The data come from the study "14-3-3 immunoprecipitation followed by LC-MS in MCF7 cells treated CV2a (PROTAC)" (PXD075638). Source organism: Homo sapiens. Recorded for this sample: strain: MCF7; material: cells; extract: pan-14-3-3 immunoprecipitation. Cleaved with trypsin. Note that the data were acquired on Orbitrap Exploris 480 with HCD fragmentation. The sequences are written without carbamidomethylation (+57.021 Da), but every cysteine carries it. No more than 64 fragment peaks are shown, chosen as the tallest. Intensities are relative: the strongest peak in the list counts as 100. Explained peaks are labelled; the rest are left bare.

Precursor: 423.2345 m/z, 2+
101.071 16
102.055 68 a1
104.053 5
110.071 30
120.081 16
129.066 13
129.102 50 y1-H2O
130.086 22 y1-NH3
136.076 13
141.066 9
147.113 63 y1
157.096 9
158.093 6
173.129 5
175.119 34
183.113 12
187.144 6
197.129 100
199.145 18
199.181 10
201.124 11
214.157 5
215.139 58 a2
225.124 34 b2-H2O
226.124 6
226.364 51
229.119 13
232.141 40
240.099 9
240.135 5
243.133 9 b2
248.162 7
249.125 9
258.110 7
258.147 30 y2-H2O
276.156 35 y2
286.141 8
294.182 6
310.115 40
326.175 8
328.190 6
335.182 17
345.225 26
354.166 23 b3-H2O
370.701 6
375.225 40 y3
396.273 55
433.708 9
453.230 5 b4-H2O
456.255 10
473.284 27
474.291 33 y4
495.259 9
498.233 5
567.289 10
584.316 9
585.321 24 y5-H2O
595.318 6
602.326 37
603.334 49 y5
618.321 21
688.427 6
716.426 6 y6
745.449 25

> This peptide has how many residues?
Residues: 7.

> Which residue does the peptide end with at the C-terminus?
Lysine, written K.

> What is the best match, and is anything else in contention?
ELEVVEK (confidence 0.99)

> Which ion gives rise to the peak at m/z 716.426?
The annotation at m/z 716.426 is y6, which stands for the last 6 residues (LEVVEK), charge 1+.

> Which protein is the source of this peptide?
Microtubule cross-linking factor 2 (MTCL2, O94964), residues 316 to 322.

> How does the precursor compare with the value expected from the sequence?
Computed m/z 423.2344, giving +0.3 ppm error.

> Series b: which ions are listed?
b2.